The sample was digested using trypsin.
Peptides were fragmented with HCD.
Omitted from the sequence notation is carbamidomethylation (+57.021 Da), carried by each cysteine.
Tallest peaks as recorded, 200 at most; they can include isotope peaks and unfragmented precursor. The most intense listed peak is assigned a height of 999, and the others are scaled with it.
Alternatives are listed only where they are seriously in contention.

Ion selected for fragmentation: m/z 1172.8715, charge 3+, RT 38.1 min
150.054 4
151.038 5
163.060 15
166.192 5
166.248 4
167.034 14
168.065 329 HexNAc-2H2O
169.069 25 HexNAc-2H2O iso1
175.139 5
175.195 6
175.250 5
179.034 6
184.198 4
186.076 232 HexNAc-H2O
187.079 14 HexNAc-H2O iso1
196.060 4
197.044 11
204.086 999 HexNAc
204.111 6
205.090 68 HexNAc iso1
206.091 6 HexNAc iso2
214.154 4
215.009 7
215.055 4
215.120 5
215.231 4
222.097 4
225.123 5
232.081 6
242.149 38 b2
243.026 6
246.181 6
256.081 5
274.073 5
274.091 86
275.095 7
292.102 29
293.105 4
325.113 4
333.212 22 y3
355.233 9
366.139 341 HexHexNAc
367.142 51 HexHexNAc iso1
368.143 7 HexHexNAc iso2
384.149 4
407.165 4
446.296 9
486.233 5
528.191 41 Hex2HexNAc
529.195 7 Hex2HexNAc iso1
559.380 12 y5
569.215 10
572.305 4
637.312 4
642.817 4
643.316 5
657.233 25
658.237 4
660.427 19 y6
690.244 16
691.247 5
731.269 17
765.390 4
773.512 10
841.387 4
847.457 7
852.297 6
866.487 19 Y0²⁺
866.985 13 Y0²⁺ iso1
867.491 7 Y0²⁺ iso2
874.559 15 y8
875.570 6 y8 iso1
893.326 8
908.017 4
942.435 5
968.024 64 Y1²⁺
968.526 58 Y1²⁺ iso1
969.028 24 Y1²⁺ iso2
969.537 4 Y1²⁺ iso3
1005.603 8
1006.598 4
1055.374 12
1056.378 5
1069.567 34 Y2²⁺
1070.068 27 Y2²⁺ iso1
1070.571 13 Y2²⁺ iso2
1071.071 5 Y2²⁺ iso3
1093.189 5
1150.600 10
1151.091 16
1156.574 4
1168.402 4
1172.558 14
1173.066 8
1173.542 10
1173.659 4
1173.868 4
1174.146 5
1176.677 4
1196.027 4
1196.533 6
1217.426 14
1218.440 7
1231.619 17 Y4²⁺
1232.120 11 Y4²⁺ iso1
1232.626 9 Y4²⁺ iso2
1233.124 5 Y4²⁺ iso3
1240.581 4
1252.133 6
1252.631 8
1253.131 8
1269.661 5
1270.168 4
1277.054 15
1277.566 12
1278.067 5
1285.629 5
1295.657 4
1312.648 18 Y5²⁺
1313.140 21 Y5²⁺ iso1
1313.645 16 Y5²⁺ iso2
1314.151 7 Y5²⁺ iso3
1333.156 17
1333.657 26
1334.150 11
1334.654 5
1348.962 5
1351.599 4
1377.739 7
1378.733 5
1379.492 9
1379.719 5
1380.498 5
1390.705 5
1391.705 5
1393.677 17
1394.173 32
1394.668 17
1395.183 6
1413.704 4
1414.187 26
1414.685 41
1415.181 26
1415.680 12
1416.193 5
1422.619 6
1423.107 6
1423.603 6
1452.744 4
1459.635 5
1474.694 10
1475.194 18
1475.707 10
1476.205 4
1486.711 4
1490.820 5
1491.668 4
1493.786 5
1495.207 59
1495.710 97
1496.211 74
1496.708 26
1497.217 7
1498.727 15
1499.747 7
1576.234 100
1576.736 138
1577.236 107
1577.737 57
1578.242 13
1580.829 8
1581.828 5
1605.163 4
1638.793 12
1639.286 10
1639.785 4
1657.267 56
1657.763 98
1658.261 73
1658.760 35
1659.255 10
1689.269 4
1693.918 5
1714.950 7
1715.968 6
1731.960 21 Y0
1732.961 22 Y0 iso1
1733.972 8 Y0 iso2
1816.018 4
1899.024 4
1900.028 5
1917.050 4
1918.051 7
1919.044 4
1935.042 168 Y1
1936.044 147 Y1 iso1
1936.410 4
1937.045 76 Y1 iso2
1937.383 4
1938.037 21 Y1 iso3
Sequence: LQLSNGNMTLTLLSVK plus an N-glycan near 1785 Da; its composition is open
Estimated probability: 0.90
Neutral mass: 3515.593 Da